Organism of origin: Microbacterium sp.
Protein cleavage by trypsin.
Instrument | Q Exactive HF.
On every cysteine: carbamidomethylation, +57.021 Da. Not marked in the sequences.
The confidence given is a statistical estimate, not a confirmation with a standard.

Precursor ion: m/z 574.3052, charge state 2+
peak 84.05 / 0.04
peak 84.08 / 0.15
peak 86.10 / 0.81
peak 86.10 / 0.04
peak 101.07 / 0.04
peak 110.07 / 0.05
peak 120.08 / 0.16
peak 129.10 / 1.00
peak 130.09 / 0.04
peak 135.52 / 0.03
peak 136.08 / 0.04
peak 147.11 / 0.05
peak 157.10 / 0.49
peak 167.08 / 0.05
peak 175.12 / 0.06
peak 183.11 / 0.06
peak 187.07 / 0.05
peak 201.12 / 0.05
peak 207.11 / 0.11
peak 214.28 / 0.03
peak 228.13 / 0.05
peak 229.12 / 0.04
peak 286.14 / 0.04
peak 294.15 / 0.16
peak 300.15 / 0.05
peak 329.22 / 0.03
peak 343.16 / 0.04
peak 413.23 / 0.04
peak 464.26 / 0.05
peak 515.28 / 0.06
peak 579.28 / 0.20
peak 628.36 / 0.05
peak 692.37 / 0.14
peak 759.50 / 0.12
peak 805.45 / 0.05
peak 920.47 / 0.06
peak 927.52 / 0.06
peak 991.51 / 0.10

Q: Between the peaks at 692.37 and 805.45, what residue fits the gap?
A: The step is 113.08; leucine or isoleucine (L/I) has residue mass 113.08 and matches it.

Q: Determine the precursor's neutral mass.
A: Take the m/z, subtract 1.00728, multiply what remains by 2, and you get 1146.596 Da.

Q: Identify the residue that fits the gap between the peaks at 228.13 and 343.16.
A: The distance between the peaks is 115.03, which fits the residue mass of aspartate (D), 115.03.

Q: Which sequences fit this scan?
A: GVADLLDAVM(ox)K, near certain

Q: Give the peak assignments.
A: 147.11: y1 | 294.15: y2 | 464.26: y4 | 579.28: y5 | 692.37: y6 | 805.45: y7 | 920.47: y8 | 991.51: y9 | 157.10: b2 | 228.13: b3 | 343.16: b4 | 130.09: y1-NH3 | 329.22: y3-CH4SO | 515.28: y5-CH4SO | 628.36: y6-CH4SO | 927.52: y9-CH4SO | 129.10: a2 | 187.07: internal AD | 201.12: internal DL-CO | 229.12: internal DL | 286.14: internal VAD | 300.15: internal ADL | 84.08: K-NH3 immonium | 86.10: L/I immonium

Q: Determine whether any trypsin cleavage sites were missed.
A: Missed sites: 0.

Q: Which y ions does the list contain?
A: y1, y2, y4, y5, y6, y7, y8 and y9.

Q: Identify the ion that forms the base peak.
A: The peak at m/z 129.10 belongs to a2, i.e. the first 2 residues (GV), charge 1+, minus CO.

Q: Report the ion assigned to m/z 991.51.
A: The peak at m/z 991.51 comes from y9, that is, the last 9 residues (ADLLDAVMK), charge 1+.